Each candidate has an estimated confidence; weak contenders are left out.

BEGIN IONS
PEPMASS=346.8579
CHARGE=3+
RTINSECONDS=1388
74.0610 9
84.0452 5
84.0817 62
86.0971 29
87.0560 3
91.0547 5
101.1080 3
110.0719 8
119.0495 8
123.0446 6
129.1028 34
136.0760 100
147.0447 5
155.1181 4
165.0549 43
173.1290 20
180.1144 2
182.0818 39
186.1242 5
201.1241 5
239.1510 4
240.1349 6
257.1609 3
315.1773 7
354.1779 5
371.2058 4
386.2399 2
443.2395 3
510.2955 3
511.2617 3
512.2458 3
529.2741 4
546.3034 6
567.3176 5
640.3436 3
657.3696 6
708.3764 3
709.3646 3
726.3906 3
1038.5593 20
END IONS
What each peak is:
182.0818: y1
510.2955: y4
567.3176: y5
257.1609: b2
371.2058: b3
529.2741: b5
657.3696: b6
239.1510: b2-18
240.1349: b2-17
354.1779: b3-17
511.2617: b5-18
512.2458: b5-17
640.3436: b6-17
726.3906: b7-18
101.1080: a1
1038.5593: prec
173.1290: internal-SL-28
186.1242: internal-GK
201.1241: internal-SL
386.2399: internal-GKSL
74.0610: immonium T
84.0452: immonium Q-17
84.0817: immonium K-17
86.0971: immonium L/I
87.0560: immonium N
136.0760: immonium Y
Candidate sequences:
1. KQNTGKSLY (prob. 99%)
Mods: none
Molecular formula: C45H75N13O15
Theoretical neutral mass: 1037.5506 Da
Explained intensity: 72%
Protein's organism: Homo sapiens
Residues whose order the peaks leave open: K1-Q2, S7-L8

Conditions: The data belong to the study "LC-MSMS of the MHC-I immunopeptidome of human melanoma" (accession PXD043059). This one is from Homo sapiens. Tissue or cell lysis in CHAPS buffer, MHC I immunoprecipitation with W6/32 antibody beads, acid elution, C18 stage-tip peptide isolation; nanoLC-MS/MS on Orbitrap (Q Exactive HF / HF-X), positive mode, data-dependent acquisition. No enzymatic digestion preceded the measurement of these peptides.